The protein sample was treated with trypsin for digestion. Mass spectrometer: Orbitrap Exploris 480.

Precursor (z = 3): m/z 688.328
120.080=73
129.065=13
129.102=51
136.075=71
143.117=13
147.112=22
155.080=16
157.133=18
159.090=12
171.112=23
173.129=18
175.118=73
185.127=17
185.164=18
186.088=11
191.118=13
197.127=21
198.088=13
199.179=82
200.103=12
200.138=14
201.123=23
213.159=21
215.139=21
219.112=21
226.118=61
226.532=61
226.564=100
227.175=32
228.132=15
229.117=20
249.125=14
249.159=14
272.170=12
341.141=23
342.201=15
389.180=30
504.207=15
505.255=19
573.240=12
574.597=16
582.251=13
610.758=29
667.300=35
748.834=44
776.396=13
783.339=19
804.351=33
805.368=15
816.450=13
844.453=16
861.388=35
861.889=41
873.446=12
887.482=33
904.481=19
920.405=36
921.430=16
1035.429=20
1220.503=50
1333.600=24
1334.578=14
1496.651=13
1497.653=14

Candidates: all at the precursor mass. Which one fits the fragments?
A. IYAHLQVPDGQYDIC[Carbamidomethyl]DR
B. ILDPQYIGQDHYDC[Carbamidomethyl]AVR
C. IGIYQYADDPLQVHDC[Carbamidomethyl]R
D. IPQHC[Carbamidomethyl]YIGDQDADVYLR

B, that is, ILDPQYIGQDHYDC[Carbamidomethyl]AVR.

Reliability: near certain
Matched peaks:
imm Y	136.075
y1	175.118
a2	199.179
b2	227.175
b3	342.201
int(PQY)	389.180
int(DPQY)	504.207
y4	505.255
y9-H2O++	573.240
y14+++	574.597
y9++	582.251
y10++	610.758
y11++	667.300
y12++	748.834
y6	783.339
y13-NH3++	804.351
y14++	861.388
y14++ M+1	861.889
y7	920.405
y8	1035.429
y10	1220.503
y11	1333.600
y12	1496.651
y12 M+1	1497.653